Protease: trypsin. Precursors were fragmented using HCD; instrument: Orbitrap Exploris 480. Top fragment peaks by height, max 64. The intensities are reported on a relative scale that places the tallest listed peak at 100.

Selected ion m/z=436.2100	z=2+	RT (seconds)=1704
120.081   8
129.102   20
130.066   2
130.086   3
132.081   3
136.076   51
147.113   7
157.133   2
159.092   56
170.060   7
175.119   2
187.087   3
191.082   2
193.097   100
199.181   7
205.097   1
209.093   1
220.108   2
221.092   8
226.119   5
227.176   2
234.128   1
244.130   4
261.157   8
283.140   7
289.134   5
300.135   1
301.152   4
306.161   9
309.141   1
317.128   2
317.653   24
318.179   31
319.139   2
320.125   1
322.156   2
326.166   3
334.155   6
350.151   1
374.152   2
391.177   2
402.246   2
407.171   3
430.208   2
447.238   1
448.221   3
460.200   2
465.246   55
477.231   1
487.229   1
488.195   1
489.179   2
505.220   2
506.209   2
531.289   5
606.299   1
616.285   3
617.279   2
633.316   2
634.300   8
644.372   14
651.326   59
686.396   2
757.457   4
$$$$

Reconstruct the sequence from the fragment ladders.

The precursor's neutral mass is 870.405 Da, given m/z 436.2100 and charge 2+.

The y series goes from the C-terminus, and its starting value is water plus a proton (19.018):
y1 147.113: +128.095 = K
y2 261.157: +114.044 = N
y3 318.179: +57.022 = G
y4 465.246: +147.067 = F
y5 651.326: +186.080 = W
From the last y ion to the intact peptide (MH+): 220.09 = maybe G + Y; order not shown

b ladder (N-terminus first), start = proton (1.007):
b2 221.092: +220.085 = maybe G + Y; order not shown
b3 407.171: +186.079 = W

Together the steps give [220.085 Da]WFGNK, with each open stretch written as its mass.

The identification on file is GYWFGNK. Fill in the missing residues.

220.085: GY, 220.085 by calculation
Total: 870.402 Da calculated, 870.405 Da from the precursor.

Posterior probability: 99%
What each peak is: {"immonium F": 120.081, "y1-H2O": 129.102, "y1-NH3": 130.086, "immonium Y": 136.076, "y1": 147.113, "immonium W": 159.092, "a2": 193.097, "int FG": 205.097, "b2": 221.092, "y2-NH3": 244.130, "y2": 261.157, "y3-NH3": 301.152, "int WF-CO": 306.161, "y5-NH3 2+": 317.653, "y3": 318.179, "int FGN": 319.139, "int YW-CO": 322.156, "y5 2+": 326.166, "int WF": 334.155, "int YW": 350.151, "int WFG": 391.177, "b3": 407.171, "y4-H2O": 447.238, "y4-NH3": 448.221, "y4": 465.246, "int WFGN": 505.220, "y5-NH3": 634.300, "y5": 651.326}